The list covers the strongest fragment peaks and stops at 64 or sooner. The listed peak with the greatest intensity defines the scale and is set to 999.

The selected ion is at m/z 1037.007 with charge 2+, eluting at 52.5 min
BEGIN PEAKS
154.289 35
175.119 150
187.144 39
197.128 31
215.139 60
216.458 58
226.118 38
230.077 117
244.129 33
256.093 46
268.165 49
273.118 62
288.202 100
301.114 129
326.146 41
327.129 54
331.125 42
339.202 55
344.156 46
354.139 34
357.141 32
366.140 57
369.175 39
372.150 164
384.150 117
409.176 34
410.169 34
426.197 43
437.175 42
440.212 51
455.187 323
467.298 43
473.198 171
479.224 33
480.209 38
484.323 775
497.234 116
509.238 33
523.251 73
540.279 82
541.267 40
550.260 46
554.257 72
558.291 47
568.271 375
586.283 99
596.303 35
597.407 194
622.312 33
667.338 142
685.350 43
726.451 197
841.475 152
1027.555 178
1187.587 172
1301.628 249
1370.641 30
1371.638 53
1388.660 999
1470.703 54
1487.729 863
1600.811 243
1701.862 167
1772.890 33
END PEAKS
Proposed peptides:
- GGDAATIVSNC(cam)WDELPVLR | secure, 99%
PTMs: carbamidomethylation on C11; Chemical formula: C89H141N25O30S; Calculated monoisotopic mass: 2071.9997 Da; Explained intensity: 82%; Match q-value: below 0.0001
Peak labels: y1+ (175.12); internal TI-CO (187.14); internal PV (197.13); internal TI (215.14); internal AAT-H2O (226.12); b3+ (230.08); internal AAT (244.13); a4+ (273.12); y2+ (288.20); b4+ (301.11); a5+ (344.16); b5-H2O+ (354.14); b5+ (372.15); b6-H2O+ (455.19); y4-NH3+ (467.30); b6+ (473.20); y4+ (484.32); a7+ (558.29); b7-H2O+ (568.27); b7+ (586.28); y5+ (597.41); b8-H2O+ (667.34); b8+ (685.35); y6+ (726.45); y7+ (841.48); y8+ (1027.56); y9+ (1187.59); y10+ (1301.63); y11-H2O+ (1370.64); y11-NH3+ (1371.64); y11+ (1388.66); y12-NH3+ (1470.70); y12+ (1487.73); y13+ (1600.81); y14+ (1701.86); y15+ (1772.89)

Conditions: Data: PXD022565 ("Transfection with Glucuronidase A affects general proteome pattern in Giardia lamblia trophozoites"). Sample: Giardia duodenalis assemblage B. Experimental condition: strain: WBC6; material: trophozoites; genotype: wild type (untransfected); medium: modified TYI-S-33. The peptides result from digestion with trypsin. For these measurements the instrument was Q Exactive HF and fragmentation was done by HCD.